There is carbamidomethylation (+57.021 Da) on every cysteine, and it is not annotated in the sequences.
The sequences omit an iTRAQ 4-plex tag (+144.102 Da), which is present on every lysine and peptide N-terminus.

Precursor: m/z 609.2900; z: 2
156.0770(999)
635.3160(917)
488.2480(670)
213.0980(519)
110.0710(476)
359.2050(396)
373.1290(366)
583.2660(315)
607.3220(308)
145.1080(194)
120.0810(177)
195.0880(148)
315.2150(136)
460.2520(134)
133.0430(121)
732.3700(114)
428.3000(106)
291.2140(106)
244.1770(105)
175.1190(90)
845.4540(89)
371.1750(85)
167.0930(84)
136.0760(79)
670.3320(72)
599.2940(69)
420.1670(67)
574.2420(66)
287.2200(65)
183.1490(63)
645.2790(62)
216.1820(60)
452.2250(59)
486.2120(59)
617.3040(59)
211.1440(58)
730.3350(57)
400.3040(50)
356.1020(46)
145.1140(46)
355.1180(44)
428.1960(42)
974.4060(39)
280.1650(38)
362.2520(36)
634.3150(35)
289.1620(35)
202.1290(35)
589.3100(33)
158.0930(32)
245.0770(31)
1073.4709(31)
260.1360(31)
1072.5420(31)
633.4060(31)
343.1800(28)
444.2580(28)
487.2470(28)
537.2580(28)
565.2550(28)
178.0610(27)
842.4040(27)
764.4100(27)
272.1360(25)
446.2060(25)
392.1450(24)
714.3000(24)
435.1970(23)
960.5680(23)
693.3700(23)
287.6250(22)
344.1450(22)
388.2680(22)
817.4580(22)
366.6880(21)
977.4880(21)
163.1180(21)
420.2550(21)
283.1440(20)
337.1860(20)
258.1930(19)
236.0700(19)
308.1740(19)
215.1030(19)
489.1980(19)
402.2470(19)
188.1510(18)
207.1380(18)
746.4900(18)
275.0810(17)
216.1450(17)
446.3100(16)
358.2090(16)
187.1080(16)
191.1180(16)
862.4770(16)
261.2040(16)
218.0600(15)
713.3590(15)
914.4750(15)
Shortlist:
- VDEFPLCGH [almost certain]
Modifications: only the fixed ones
Calculated mass: 1216.5668 Da
Precursor mass error: -1.1 ppm
Bonds covered: 8 of 8
Neutral mass: 1216.565 Da
Termini: one end was not made by the enzyme
Order not fixed by the main ion series: none
Assignments: y1 (156.08) | y2 (213.10) | y3 (373.13) | y4 (486.21) | y5 (583.27) | y6 (730.34) | y8 (974.41) | b1 (244.18) | b2 (359.21) | b3 (488.25) | b4 (635.32) | b5 (732.37) | b6 (845.45) | y2-H2O (195.09) | y3-H2O (355.12) | b4-H2O (617.30) | a1 (216.18) | a3 (460.25) | a4 (607.32) | a6 (817.46) | int(PL-CO) (183.15) | int(PL) (211.14) | int(CG) (218.06) | int(DE) (245.08) | int(PLC) (371.18) | int(DEF) (392.15) | int(PLCG) (428.20) | int(DEFP) (489.20) | Imm-H (110.07) | Imm-F (120.08) | Imm-C(cam) (133.04) | tag ion (145.11)

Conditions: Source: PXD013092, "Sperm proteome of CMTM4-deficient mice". The sample under study is from Mus musculus. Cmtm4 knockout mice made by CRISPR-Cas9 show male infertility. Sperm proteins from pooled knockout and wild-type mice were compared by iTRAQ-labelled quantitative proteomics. Sample conditions: material: sperm; itraq mix: Cmtm4 knockout and wild type. The proteins underwent trypsin digestion. Analysis was carried out on Q Exactive.